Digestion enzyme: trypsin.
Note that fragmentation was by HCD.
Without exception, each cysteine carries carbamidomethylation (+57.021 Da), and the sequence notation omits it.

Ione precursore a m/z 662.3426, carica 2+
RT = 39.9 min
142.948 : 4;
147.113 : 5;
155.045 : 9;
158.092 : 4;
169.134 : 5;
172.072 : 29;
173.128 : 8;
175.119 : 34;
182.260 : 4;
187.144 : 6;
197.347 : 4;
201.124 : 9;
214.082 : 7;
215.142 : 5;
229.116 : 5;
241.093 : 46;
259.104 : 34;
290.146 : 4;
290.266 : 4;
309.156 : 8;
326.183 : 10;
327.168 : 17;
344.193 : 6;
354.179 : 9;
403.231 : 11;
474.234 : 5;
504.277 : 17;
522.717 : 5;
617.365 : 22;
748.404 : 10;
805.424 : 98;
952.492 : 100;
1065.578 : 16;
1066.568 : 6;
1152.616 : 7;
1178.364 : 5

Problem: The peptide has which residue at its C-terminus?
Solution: R = arginine.

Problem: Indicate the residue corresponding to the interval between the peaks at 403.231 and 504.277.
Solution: Spacing 101.046 -> threonine (T), residue mass 101.048.

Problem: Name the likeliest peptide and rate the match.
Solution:
* GNSLFGMLTLDR, probability 0.99

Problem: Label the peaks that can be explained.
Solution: b2-NH3+ 155.045; y1-NH3+ 158.092; b2+ 172.072; internal-SL-CO 173.128; y1+ 175.119; internal-SL 201.124; internal-LD 229.116; b3-H2O+ 241.093; b3+ 259.104; y2+ 290.146; b4-H2O+ 354.179; y3+ 403.231; y4+ 504.277; y5+ 617.365; y6+ 748.404; y7+ 805.424; y8+ 952.492; y9+ 1065.578; y10+ 1152.616